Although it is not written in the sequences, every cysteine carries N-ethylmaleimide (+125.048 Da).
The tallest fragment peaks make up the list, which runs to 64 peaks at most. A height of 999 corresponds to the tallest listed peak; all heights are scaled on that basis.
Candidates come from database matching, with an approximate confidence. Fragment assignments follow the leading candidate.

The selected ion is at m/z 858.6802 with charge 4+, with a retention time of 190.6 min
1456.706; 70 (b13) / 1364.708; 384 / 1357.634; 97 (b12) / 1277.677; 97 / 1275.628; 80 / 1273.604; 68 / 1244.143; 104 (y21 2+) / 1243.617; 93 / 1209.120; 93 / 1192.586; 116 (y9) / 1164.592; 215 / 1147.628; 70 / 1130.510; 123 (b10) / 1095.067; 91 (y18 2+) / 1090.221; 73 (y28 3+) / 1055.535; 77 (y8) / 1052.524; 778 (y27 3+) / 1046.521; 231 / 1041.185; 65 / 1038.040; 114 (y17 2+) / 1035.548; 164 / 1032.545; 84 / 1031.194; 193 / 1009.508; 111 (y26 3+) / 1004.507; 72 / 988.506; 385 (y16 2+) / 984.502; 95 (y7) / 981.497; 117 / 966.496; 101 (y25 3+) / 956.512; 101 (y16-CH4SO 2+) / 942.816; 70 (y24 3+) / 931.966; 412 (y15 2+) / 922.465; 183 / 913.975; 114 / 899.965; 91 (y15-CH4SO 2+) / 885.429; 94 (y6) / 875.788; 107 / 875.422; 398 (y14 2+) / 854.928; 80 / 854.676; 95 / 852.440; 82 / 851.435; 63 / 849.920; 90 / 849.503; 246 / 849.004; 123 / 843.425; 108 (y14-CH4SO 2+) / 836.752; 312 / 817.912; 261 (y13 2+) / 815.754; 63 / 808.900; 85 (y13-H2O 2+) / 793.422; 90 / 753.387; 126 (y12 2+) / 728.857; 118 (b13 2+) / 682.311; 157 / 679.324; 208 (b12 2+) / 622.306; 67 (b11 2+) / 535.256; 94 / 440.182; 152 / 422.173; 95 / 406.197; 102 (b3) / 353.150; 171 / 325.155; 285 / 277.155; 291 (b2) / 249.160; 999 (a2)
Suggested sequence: YIEEATTHANLNVLLDEGQKHAVM(ox)LYTWR 99%
Intensity explained: 56%
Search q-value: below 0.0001

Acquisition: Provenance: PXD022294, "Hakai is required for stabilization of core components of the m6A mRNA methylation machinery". Sample organism: Drosophila melanogaster. Recorded for this sample: strain: S2R+; material: cells; genotype: control knockdown (lacZ dsRNA). Enzyme: trypsin. Note that the data were acquired on Q Exactive Plus with HCD fragmentation.